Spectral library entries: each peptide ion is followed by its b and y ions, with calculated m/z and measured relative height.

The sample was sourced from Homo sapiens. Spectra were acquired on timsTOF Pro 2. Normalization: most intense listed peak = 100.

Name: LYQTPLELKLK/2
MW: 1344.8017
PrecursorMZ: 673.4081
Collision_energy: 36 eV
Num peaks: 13
388.292 26 y3
405.213 59 b3
501.376 39 y4
506.261 50 b4
603.314 42 b5
630.419 49 y5
743.503 21 y6
840.555 100 y7
845.440 26 b7
941.603 30 y8
1069.662 26 y9
1199.703 16 b10
1232.725 14 y10

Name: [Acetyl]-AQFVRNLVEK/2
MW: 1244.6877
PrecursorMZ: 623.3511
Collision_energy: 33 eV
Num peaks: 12
242.114 86 b2
276.155 86 y2
375.224 75 y3
644.352 100 b5
758.394 66 b6
758.452 61 y6
857.520 84 y7
871.478 79 b7
970.547 99 b8
1004.589 52 y8
1099.589 39 b9
1132.647 33 y9

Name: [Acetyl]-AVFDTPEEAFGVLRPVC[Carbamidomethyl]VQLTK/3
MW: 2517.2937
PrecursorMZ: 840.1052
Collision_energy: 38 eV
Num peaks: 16
213.123 63 b2
360.192 55 b3
475.219 100 b4
576.266 26 b5
588.372 5 y5
607.358 59 y10++
758.937 57 y13++
836.422 62 b15++
931.404 20 b8
944.523 22 y8
972.025 99 y17++
1022.548 74 y18++
1080.062 53 y19++
1100.625 14 y9
1153.596 59 y20++
1203.130 44 y21++

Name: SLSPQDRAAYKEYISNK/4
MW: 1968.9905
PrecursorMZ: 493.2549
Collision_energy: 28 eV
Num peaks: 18
261.156 79 y2
348.188 73 y3
377.193 81 y6++
441.240 96 y7++
461.272 76 y4
513.267 48 b5
624.335 9 y5
729.373 30 y12++
753.378 100 y6
755.370 75 b13++
793.402 72 y13++
841.928 60 y14++
855.428 37 b15++
855.432 44 b8
881.473 43 y7
1044.536 37 y8
1089.532 24 b10
1115.573 51 y9

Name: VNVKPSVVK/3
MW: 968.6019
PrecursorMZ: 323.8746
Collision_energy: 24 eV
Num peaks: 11
246.181 54 y2
345.250 64 y3
378.753 40 y7++
412.255 65 b8++
432.282 48 y4
441.282 43 b4
529.334 87 y5
538.335 61 b5
625.367 100 b6
657.429 96 y6
756.498 44 y7

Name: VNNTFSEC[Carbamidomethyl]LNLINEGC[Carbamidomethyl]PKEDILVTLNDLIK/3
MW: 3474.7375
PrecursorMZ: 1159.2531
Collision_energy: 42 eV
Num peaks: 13
576.278 33 b5
792.352 24 b7
805.972 62 y14++
816.483 55 y7
885.987 72 y15++
1036.041 38 y18++
1065.467 56 b9
1110.507 51 b19++
1149.125 66 y20++
1206.146 100 y21++
1262.688 50 y22++
1342.703 48 y23++
1524.275 49 y26++

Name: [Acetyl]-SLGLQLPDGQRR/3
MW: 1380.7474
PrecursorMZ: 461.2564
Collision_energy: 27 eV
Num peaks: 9
421.236 81 y7++
485.265 71 y8++
541.298 100 b5
570.318 37 y10++
626.860 56 y11++
631.327 34 y5
751.435 66 b7
841.464 58 y7
1051.542 22 b10

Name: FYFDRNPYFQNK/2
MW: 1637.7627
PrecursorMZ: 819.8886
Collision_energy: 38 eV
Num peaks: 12
261.156 79 y2
389.214 100 y3
536.283 33 y4
573.234 58 b4
699.346 38 y5
729.336 18 b5
796.399 61 y6
1066.543 53 y8
1103.495 49 b8
1250.563 29 b9
1378.621 89 b10
1492.664 31 b11

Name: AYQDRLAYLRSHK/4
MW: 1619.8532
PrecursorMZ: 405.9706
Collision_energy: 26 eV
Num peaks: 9
284.172 91 y2
371.204 36 y3
437.748 100 y7++
572.341 19 y9++
629.854 89 y10++
640.389 55 y5
693.884 71 y11++
747.378 23 b6
803.452 49 y6

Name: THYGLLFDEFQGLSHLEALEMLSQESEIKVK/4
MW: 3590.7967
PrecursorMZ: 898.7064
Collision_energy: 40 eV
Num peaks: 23
239.114 76 b2
459.199 64 b4
572.283 54 b5
580.830 75 y10++
676.320 85 b11++
685.367 38 b6
703.435 99 y6
704.830 70 b12++
767.413 88 y13++
832.435 54 b7
832.477 67 y7
947.462 50 b8
960.536 41 y8
992.525 7 y17++
1047.568 100 y9
1076.505 56 b9
1151.063 72 b20++
1160.652 41 y10
1185.123 50 y21++
1216.583 66 b21++
1273.125 54 b22++
1291.693 55 y11
1380.692 51 y24++

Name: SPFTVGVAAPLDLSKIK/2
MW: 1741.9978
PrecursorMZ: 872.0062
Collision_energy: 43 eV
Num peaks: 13
433.208 70 b4
475.324 62 y4
532.277 72 b5
588.408 100 y5
589.298 70 b6
688.366 73 b7
759.404 83 b8
830.441 50 b9
913.572 47 y8
984.609 64 y9
1055.646 34 y10
1154.714 58 y11
1211.736 60 y12

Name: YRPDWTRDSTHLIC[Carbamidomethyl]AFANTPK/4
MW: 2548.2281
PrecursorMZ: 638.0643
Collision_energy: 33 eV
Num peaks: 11
320.172 47 b2
511.260 51 y9++
530.293 35 y5
532.251 10 b4
639.797 100 b10++
677.362 38 y6
708.326 67 b11++
748.399 45 y7
764.868 81 b12++
908.429 44 y8
1010.478 60 b16++

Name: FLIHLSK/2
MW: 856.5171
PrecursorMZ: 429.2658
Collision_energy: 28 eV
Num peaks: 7
234.145 63 y2
347.229 100 y3
484.288 57 y4
511.303 71 b4
597.372 54 y5
624.387 99 b5
710.456 52 y6

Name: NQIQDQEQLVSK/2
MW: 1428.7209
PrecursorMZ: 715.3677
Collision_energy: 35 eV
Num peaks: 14
243.109 70 b2
333.213 91 y3
356.193 97 b3
574.356 70 y5
703.398 50 y6
831.457 52 y7
856.380 100 b7
946.484 47 y8
984.438 49 b8
1074.543 92 y9
1097.522 27 b9
1187.627 92 y10
1196.591 45 b10
1283.623 46 b11